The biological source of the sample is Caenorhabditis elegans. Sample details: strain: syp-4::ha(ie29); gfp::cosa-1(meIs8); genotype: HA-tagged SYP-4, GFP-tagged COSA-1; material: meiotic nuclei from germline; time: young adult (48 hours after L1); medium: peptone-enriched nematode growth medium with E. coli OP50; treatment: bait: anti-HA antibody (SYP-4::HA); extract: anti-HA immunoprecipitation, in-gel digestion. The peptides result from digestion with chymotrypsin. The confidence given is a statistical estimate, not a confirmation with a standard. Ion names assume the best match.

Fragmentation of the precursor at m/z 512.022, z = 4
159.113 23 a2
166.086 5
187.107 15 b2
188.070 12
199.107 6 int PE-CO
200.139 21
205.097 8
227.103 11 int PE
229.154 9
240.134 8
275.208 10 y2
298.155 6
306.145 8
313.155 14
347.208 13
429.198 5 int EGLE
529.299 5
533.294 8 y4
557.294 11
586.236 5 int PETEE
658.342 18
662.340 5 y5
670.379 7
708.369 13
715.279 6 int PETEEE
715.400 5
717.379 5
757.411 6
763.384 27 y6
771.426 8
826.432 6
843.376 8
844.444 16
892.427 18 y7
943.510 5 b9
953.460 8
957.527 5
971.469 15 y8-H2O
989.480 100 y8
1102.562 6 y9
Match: VSVTKEGLELPETEEEKK
Chance of being right: 90%
Alternative assignments: none
Modifications: none
Calculated monoisotopic mass: 2044.0576 Da
Intensity explained: 54%
From protein: Heat shock protein 90 (hsp-90, Q18688)
Peptide ends: one end was not made by the enzyme